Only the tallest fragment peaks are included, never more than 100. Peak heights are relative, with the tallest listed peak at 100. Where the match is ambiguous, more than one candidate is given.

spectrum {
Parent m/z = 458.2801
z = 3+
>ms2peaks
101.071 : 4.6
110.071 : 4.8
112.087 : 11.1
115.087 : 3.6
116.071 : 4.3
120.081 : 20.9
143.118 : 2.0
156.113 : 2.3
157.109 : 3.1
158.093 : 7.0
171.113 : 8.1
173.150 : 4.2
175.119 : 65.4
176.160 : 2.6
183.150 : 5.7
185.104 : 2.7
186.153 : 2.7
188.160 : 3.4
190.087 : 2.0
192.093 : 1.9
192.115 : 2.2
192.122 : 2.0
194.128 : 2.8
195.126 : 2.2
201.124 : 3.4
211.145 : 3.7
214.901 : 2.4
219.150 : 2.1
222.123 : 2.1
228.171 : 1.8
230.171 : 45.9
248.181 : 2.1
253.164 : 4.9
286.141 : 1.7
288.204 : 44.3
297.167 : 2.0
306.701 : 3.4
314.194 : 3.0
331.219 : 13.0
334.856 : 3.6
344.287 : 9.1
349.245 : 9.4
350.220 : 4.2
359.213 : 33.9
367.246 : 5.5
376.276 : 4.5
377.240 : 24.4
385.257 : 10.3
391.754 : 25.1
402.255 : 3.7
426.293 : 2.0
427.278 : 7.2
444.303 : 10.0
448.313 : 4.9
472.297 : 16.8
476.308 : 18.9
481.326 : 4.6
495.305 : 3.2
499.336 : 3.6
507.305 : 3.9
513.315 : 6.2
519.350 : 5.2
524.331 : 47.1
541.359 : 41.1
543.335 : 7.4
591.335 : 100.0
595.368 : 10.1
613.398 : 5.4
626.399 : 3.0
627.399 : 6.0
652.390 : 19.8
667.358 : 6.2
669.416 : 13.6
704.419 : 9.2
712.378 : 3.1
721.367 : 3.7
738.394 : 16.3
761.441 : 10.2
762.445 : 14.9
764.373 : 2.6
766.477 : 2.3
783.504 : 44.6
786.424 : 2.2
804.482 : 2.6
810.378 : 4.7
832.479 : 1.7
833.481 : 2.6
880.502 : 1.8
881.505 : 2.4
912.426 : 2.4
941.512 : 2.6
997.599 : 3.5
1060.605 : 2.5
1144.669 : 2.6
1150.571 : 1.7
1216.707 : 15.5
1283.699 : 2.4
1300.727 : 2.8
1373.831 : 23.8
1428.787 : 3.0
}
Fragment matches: y1 +R = 175.119, y2 +R = 331.219, y3 +L = 444.303, y4 +P = 541.359, y5^2 +A = 306.701, y6 +G = 669.416, y7^2 +L = 391.754, b1 +(tmt)-F = 377.240, b2 +V = 476.308, b3 +D = 591.335, b4 +L = 704.419, b5 +G = 761.441, b6 +A = 832.479, y1-H2O = 157.109, y1-NH3 = 158.093, y2-NH3 = 314.194, y3-H2O = 426.293, y3-NH3 = 427.278, y4-NH3 = 524.331, y5-NH3 = 595.368, y6-NH3 = 652.390, y8-NH3 = 880.502, a1 = 349.245, a2 = 448.313, a6 = 804.482, int. LG-CO = 143.118, int. LG = 171.113, int. PL-CO = 183.150, int. PL = 211.145, int. DLG = 286.141, int. PLR = 367.246, immonium R-NH3 = 112.087, immonium F = 120.081, whole tag = 230.171
Proposed peptide: (tmt)-FVDLGAPLRR, very strong
Mods: a TMT 6/10/11-plex tag on the N-terminus
Share of listed intensity explained: 57%
Backbone bonds with an ion: 9 of 9
Observed mass: 1371.818 Da
Order not shown by the fragments: none

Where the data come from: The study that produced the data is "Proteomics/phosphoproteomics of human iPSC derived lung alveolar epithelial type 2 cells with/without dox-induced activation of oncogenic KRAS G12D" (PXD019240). Taxonomy: Homo sapiens. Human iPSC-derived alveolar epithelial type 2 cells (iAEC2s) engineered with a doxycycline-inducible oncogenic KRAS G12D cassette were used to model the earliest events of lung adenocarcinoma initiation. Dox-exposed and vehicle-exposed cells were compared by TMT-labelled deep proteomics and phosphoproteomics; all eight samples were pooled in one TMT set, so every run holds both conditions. The sample: strain: iPSC line with NKX2-1 GFP and SFTPC tdTomato reporters; material: iPSC-derived alveolar epithelial type 2 cells; genotype: doxycycline-inducible KRAS G12D in AAVS1; extract: whole proteome; tmt mix: doxycycline vs vehicle. Enzymatic digestion was performed using trypsin. The data come from Q Exactive HF-X. Processing: isotope clusters collapsed and converted to charge 1; other peaks left as measured.